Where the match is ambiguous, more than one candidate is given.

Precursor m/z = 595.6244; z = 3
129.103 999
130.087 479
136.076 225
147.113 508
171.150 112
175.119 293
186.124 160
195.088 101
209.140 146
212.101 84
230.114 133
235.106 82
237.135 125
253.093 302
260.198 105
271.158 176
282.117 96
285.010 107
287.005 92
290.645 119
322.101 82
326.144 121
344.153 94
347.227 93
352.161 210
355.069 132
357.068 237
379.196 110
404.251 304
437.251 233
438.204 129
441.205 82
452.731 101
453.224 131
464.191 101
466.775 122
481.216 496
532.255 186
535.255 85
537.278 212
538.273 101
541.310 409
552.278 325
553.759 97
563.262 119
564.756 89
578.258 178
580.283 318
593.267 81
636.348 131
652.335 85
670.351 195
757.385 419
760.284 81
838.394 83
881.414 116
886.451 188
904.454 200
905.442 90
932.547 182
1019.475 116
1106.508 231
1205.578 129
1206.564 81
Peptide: (carb)-GKDHVVSDFSEHGSLK (high)
Chemical formula: C76H117N23O27 | Explained intensity: 65% | Precursor neutral mass: 1783.851 Da | Order not shown by the fragments: G1-D3
Assigned peaks: 129.103 (y1-H2O), 130.087 (y1-NH3), 147.113 (y1), 195.088 (internal-HG), 209.140 (internal-HV-CO), 212.101 (b2-NH3), 235.106 (internal-FS), 237.135 (internal-HV), 253.093 (internal-DH), 260.198 (y2), 271.158 (y5^2+), 290.645 (b5^2+), 326.144 (b3-H2O), 344.153 (b3), 347.227 (y3), 352.161 (internal-DHV), 379.196 (y7^2+), 404.251 (y4), 441.205 (b8^2+), 452.731 (y8^2+), 453.224 (a4), 464.191 (b4-NH3), 481.216 (b4), 541.310 (y5), 553.759 (y10^2+), 563.262 (b5-NH3), 580.283 (b5), 652.335 (y6-H2O), 670.351 (y6), 757.385 (y7), 881.414 (b8), 886.451 (y8-H2O), 904.454 (y8), 1019.475 (y9), 1106.508 (y10), 1205.578 (y11)

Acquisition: Taxonomy: Homo sapiens. The sample: material: lung tissue; clinical group: lung squamous cell carcinoma tumor; method: label-free LC-MS/MS, Q Exactive, basic reversed-phase fractionation; fraction: bRPLC fraction 06. Digested with trypsin. For these spectra the fragmentation method was HCD.